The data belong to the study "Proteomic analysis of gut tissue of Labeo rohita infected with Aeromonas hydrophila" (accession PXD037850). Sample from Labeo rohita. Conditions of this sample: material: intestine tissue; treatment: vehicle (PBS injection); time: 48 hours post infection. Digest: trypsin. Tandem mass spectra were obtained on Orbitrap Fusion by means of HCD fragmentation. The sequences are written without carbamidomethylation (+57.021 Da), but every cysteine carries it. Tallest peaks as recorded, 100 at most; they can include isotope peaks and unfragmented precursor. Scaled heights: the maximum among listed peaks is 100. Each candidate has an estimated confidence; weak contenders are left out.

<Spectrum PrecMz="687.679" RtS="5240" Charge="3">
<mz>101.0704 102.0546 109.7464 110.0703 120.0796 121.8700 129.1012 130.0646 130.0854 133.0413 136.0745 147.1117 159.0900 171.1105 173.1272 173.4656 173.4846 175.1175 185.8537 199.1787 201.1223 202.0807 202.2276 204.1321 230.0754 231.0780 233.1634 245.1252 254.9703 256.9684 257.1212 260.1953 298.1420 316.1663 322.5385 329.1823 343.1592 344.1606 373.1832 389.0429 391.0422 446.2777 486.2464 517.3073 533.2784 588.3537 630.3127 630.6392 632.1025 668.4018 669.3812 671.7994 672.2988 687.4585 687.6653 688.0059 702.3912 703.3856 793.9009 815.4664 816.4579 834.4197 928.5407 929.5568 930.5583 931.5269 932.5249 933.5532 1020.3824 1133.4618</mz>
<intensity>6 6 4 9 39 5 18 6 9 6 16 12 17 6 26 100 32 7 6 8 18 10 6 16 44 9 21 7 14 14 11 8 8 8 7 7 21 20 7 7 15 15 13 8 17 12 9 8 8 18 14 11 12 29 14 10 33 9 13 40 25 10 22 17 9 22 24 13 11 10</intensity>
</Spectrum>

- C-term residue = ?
  Lysine, K.

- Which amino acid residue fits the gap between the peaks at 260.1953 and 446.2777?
  The distance between the peaks is 186.0824, which fits the residue mass of tryptophan (W), 186.0793.

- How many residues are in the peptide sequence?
  Peptide length = 17 residues.

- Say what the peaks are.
  147.1117 = y_1 +K, 260.1953 = y_2 +L, 446.2777 = y_3 +W, 517.3073 = y_4 +A, 588.3537 = y_5 +A, 702.3912 = y_6 +N, 815.4664 = y_7 +L, 928.5407 = y_8 +L, 201.1223 = b_2 +TV, 329.1823 = b_3 +Q, 1020.3824 = b_8, 1133.4618 = b_9 +I, 129.1012 = y_1-H2O, 130.0854 = y_1-NH3, 793.9009 = y_13-H2O^2, 173.1272 = a_2, 257.1212 = internal NAA, 101.0704 = imm. Q, 102.0546 = imm. E, 133.0413 = imm. C(cam), 159.0900 = imm. W

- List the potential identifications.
  1) TVQQCCENILLNAAWLK (confident)

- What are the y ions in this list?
  y1, y2, y3, y4, y5, y6, y7 and y8.